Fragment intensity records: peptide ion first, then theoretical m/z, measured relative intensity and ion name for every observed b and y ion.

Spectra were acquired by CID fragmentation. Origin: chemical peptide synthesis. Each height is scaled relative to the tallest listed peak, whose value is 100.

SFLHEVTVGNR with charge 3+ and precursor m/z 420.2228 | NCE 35
145.085 1 y2++
175.119 1 y1+
223.130 15 y4++
235.108 18 b2+
243.129 1 b4++
273.653 12 y5++
289.162 5 y2+
307.650 1 b5++
323.188 1 y6++
346.183 88 y3+
348.192 11 b3+
357.184 22 b6++
387.709 1 y7++
407.708 24 b7++
445.252 45 y4+
456.238 5 y8++
457.243 23 b8++
485.251 4 b4+
485.753 4 b9++
512.780 100 y9++
542.775 1 b10++
546.299 34 y5+
586.315 5 y10++
614.293 2 b5+
645.368 1 y6+
713.362 16 b6+
774.410 2 y7+
814.409 17 b7+
913.478 1 b8+
970.499 1 b9+

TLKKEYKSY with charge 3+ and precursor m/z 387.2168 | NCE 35
172.121 1 b3++
182.081 7 y1+
199.108 1 y3++
215.139 8 b2+
236.168 1 b4++
269.113 4 y2+
280.639 1 y4++
300.689 5 b5++
343.234 1 b3+
345.161 1 y5++
397.208 3 y3+
409.208 4 y6++
446.269 22 b7++
471.329 8 b4+
473.256 100 y7++
489.785 12 b8++
529.798 34 y8++
560.271 6 y4+
600.372 1 b5+
689.314 2 y5+
763.435 1 b6+
817.409 4 y6+
945.504 1 y7+

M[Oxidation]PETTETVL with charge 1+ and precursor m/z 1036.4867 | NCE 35
332.218 1 y3+
374.138 3 b3+
461.261 2 y4+
475.186 5 b4+
562.308 2 y5+
576.233 5 b5+
663.356 3 y6+
705.276 25 b6+
792.399 2 y7+
806.324 35 b7+
905.392 100 b8+

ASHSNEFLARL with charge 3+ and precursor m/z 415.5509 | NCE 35
132.102 1 y1+
159.076 1 b2+
236.666 13 y4++
249.109 1 b5++
288.203 5 y2+
296.135 5 b3+
310.200 21 y5++
313.630 18 b6++
359.240 73 y3+
374.721 1 y6++
383.167 1 b4+
387.164 78 b7++
443.706 29 b8++
472.324 100 y4+
475.259 1 y8++
479.225 3 b9++
497.210 2 b5+
557.275 13 b10++
587.304 1 y10++
619.393 18 y5+
626.253 21 b6+
748.435 1 y6+
773.321 10 b7+
886.405 1 b8+

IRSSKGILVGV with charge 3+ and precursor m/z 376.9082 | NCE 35
118.086 3 y1+
175.108 16 y2+
270.192 1 b2+
274.176 3 y3+
286.679 1 b5++
315.190 1 b6++
343.234 1 y7++
357.224 1 b3+
371.732 1 b7++
387.260 1 y4+
428.274 8 b8++
444.257 1 b4+
477.808 80 b9++
500.344 1 y5+
506.319 100 b10++
508.317 1 y10++
557.366 1 y6+
572.352 1 b5+
629.373 1 b6+
685.461 1 y7+
742.457 1 b7+

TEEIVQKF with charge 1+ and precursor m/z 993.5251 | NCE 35
294.181 13 y2+
360.140 72 b3+
422.240 44 y3+
473.224 100 b4+
521.308 58 y4+
572.293 90 b5+
634.392 35 y5+
700.351 86 b6+
763.435 67 y6+
828.446 56 b7+
892.477 3 y7+

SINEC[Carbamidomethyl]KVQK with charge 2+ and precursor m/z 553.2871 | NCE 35
201.123 10 b2+
275.171 5 y2+
315.166 4 b3+
331.686 1 y5++
366.671 1 b6++
374.240 9 y3+
396.208 4 y6++
416.205 3 b7++
453.229 100 y7++
480.234 3 b8++
509.771 9 y8++
604.240 7 b5+
662.365 25 y5+
732.334 4 b6+
791.408 16 y6+
831.403 18 b7+
905.451 52 y7+
959.461 22 b8+
1018.535 1 y8+